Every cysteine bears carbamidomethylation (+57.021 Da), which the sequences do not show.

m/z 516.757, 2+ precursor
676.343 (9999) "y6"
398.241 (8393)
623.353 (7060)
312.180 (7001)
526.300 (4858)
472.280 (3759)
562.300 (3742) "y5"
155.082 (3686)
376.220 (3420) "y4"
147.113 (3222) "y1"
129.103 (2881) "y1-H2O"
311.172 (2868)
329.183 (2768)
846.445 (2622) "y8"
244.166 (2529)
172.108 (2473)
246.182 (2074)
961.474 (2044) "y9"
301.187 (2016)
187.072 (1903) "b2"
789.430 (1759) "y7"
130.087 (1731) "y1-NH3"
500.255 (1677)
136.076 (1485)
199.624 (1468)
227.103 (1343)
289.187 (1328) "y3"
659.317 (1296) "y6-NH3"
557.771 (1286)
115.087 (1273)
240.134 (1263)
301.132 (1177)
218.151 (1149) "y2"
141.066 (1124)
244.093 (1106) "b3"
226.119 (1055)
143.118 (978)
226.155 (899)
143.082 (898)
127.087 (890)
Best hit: AN[+0.9840]GINWSAAK (0.99)
Modifications: deamidation on N2; Monoisotopic mass: 1031.5036 Da; Intensity explained: 37%; Cleavages seen: 9 of 9; Protein: Ficolin-1 (FCN1, O00602); Protein positions: 301-310; Neutral mass: 1031.499 Da; Residues whose order the peaks leave open: none

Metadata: The analysed material came from Homo sapiens. Dissociation method: HCD.